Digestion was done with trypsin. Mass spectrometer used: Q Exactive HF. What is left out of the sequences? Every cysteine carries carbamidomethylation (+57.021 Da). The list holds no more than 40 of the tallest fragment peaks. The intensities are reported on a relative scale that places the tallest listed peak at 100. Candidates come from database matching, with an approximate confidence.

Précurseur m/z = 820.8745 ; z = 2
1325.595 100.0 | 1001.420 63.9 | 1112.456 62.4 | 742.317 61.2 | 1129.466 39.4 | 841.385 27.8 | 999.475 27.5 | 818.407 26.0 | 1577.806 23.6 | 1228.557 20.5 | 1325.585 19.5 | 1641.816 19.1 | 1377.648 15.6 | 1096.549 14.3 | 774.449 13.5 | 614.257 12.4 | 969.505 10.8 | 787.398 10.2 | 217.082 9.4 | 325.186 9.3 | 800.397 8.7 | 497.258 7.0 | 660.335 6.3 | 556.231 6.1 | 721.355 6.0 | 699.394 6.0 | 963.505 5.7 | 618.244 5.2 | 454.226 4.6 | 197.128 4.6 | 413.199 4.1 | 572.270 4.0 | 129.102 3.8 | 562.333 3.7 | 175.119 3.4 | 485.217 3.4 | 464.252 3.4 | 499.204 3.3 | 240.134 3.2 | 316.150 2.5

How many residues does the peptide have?
Its length is 15 residues.

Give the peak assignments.
- y12, 1325.595
- y9, 1001.420
- y10-NH3, 1112.456
- y7, 742.317
- y10, 1129.466
- y8, 841.385
- y11, 1228.557
- y5, 614.257
- b2, 217.082
- int(PVQ), 325.186
- y10-H2O++, 556.231
- y4, 454.226
- int(VP), 197.128
- b4, 413.199
- y1-H2O, 129.102
- int(PVQC), 485.217
- b3, 316.150

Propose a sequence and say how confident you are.
TDVPVQCVGACGYSK (prob. 0.99)

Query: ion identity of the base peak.
m/z 1325.595 is identified as y12, representing the last 12 residues (PVQCVGACGYSK), charge 1+.

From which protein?
Uncharacterized protein (CHLRE_16g677000v5, A0A2K3CVB0), residues 521 to 535.

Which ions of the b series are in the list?
b2, b3 and b4.